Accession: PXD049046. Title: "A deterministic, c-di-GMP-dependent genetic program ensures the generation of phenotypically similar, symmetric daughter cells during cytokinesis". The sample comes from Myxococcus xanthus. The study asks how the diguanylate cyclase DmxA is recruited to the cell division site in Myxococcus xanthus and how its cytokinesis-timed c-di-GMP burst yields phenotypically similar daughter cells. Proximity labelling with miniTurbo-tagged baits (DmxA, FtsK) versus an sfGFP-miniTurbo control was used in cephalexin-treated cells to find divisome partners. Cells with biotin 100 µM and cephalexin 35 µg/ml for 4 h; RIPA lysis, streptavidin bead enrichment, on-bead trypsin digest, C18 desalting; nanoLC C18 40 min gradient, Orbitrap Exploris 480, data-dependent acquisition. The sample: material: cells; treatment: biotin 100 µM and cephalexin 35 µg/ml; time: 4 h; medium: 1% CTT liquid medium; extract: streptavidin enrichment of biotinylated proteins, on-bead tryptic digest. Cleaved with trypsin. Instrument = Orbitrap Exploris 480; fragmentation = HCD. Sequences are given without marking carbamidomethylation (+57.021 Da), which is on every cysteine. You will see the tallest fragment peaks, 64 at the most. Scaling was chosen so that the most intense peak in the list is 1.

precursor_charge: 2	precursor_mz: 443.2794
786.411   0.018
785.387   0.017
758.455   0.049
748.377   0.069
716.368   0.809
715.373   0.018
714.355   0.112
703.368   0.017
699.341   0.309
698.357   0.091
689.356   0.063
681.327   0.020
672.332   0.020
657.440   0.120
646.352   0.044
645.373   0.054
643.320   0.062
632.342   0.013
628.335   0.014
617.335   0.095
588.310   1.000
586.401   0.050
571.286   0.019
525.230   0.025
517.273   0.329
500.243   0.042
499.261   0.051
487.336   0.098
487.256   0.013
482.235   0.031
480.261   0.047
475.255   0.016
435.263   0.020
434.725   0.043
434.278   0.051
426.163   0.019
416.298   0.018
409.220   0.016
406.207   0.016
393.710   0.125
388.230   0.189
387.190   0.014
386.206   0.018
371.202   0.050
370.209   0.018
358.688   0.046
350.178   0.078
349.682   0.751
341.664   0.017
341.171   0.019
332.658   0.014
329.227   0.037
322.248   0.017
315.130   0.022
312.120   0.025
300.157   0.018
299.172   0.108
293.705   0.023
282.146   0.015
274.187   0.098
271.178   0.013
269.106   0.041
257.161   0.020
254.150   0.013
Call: EVAVAIKR
Conf.: 90%
Not ruled out: none
Chemical formula: C39H72N12O11
Theoretical neutral mass: 884.5444 Da
Intensity explained: 8%
Backbone bonds with an ion: 4 of 7
From protein: Small ribosomal subunit protein bS18 (rpsR, Q1D290)
Residues: 110-117
Fragment annotation: b3-18 (282.146), y5^2 (293.705), b3 (300.157), y6^2 (329.227), y3 (416.298), p-18^2 (434.278), y4 (487.336), y5 (586.401), y6 (657.440)
Looks chimeric with: GLQAENVR, 2+, precursor 443.74. Ions: y2 (274.187), b3 (299.172), b4 (370.209), y3 (388.230), y4 (517.273), y5 (588.310), y6 (716.368)